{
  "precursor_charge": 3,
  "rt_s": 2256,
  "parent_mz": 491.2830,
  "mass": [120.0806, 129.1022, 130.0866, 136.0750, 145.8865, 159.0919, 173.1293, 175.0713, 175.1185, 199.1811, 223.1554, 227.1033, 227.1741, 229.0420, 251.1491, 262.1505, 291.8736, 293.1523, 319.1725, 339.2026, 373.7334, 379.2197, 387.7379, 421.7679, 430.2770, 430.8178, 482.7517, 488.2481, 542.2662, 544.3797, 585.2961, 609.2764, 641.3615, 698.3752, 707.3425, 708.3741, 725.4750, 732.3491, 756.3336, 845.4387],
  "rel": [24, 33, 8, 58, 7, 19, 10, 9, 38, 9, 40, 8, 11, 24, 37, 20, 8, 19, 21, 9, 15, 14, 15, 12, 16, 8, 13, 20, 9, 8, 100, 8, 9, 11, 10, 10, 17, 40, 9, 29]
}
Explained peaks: y(1) = 175.1185, y(2) = 262.1505, y(4) = 488.2481, y(5) = 585.2961, y(5)^2 = 293.1523, y(6) = 698.3752, b(2) = 251.1491, b(7)^2 = 387.7379, b(7)-NH3^2 = 379.2197, a(2) = 223.1554, int LL-CO = 199.1811, int PE = 227.1033, int LL = 227.1741, int PQL = 339.2026
Putative peptide: HIGKPQLLPPESR (0.99)
Molecular formula: C66H110N20O18
Precursor error: -2.4 ppm
Cleavages seen: 6 of 12
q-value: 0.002
Taxon: Homo sapiens
Observed mass: 1470.827 Da
Stretches of unproven order: H1-I2, G3-L7, P10-E11

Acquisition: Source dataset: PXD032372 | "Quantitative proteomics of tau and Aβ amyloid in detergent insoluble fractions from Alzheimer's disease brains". This one is from Homo sapiens. Sample details: material: frontal cortex; clinical group: Alzheimer's disease. Proteolytic enzyme: trypsin. The peptide ions were fragmented by HCD; the mass spectrometer was Orbitrap Eclipse.